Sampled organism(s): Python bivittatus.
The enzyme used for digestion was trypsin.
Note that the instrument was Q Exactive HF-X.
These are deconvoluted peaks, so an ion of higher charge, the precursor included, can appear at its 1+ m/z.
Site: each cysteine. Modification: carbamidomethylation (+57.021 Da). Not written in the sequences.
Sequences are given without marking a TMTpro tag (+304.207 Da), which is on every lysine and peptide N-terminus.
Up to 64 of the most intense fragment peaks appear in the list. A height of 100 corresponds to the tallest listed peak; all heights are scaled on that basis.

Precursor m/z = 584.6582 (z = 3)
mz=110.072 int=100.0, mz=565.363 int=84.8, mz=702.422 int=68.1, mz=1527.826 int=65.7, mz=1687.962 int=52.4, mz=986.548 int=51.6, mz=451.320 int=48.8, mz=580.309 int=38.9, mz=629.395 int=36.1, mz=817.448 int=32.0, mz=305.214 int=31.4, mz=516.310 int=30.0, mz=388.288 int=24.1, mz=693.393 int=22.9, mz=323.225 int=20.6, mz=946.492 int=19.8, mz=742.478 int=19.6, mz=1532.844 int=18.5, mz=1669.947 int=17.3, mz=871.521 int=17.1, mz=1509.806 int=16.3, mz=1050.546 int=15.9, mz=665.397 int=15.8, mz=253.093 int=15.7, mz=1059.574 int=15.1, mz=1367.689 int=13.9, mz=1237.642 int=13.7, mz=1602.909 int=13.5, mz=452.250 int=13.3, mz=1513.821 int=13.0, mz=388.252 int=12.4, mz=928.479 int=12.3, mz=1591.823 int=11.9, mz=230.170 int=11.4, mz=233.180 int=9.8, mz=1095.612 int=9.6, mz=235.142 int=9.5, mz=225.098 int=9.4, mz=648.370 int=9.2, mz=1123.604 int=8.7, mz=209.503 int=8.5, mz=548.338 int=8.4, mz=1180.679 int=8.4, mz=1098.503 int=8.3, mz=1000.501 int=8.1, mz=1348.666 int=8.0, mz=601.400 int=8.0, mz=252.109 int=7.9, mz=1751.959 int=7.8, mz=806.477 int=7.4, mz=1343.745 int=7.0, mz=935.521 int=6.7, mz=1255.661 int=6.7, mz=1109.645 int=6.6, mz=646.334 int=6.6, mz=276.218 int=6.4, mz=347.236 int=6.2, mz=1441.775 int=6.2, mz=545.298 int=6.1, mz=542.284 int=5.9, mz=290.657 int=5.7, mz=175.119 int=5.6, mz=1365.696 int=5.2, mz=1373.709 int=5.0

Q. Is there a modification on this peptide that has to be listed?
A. Yes, it bears oxidation on M1.

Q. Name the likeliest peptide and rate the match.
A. M(ox)QILEDHNK (prob. 0.99)

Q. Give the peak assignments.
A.
imm H: 110.072
int(DH-CO): 225.098
int(HN): 252.109
int(DH): 253.093
cleaved tag: 305.214
y1: 451.320
b1: 452.250
b2-CH4SO: 516.310
y2-NH3: 548.338
y2: 565.363
b2: 580.309
b3-CH4SO: 629.395
a3: 665.397
b3: 693.393
y3: 702.422
b4-CH4SO: 742.478
b4: 806.477
y4: 817.448
b5-CH4SO: 871.521
y5-H2O: 928.479
b5: 935.521
y5: 946.492
b6-CH4SO: 986.548
b6: 1050.546
y6: 1059.574
b7-CH4SO: 1123.604
b8-CH4SO: 1237.642
parent: 1751.959

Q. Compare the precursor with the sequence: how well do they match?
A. The theoretical m/z is 584.6584, which gives an error of -0.3 ppm.

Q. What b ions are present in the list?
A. b1, b2, b3, b4, b5 and b6.